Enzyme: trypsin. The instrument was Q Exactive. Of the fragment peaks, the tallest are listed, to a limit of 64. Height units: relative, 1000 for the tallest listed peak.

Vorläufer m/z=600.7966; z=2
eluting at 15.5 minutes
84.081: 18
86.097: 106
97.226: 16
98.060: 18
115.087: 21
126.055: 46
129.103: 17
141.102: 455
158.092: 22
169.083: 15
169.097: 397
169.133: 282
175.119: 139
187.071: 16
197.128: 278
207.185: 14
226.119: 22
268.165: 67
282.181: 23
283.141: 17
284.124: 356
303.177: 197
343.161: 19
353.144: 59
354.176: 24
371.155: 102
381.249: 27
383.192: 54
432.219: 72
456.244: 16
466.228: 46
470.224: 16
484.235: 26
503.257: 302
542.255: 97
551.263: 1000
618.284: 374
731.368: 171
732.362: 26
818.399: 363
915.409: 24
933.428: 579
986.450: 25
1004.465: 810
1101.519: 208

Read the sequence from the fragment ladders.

The precursor at m/z 600.7966, charge 2+, has a neutral mass of 1199.579 Da.

y-ion ladder, read starting at the C-terminus, from H2O plus a proton (19.018):
y1 175.119: +156.101 = R
y? 303.177: +128.058 = a gap (could be Q, or A + G, in either order)
y? 432.219: +129.042 = E
y? 503.257: +71.038 = A
y? 618.284: +115.027 = D
y? 731.368: +113.084 = L/I
y? 818.399: +87.031 = S
y? 933.428: +115.029 = D
y? 1004.465: +71.037 = A
y? 1101.519: +97.054 = P
The whole peptide (MH+) lies 99.07 above the last y ion, matching V

b ladder (N-terminus first), start = proton (1.007):
b2 197.128: +196.121 = a gap (could be P + V, in either order)
b3 268.165: +71.037 = A
b4 383.192: +115.027 = D
b5 470.224: +87.032 = S

So far the sequence reads VPADSLDAE<128.058>R, with masses in place of the unread parts. Leu and Ile weigh the same, so both are written L.

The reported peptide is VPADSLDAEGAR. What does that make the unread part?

The gap of 128.058 is GA, calculated 128.059.
Whole peptide: calculated 1199.578 Da, measured 1199.579.

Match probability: 99%
Ion assignments: 175.119 is y1; 303.177 is y3; 432.219 is y4; 503.257 is y5; 618.284 is y6; 731.368 is y7; 818.399 is y8; 933.428 is y9; 1004.465 is y10; 1101.519 is y11; 551.263 is y11^2+; 197.128 is b2; 268.165 is b3; 383.192 is b4; 470.224 is b5; 158.092 is y1-NH3; 915.409 is y9-H2O; 986.450 is y10-H2O; 542.255 is y11-H2O^2+; 169.133 is a2; 141.102 is PA-CO internal; 169.097 is PA internal; 187.071 is AD internal; 284.124 is PAD internal; 371.155 is PADS internal; 86.097 is L/I immonium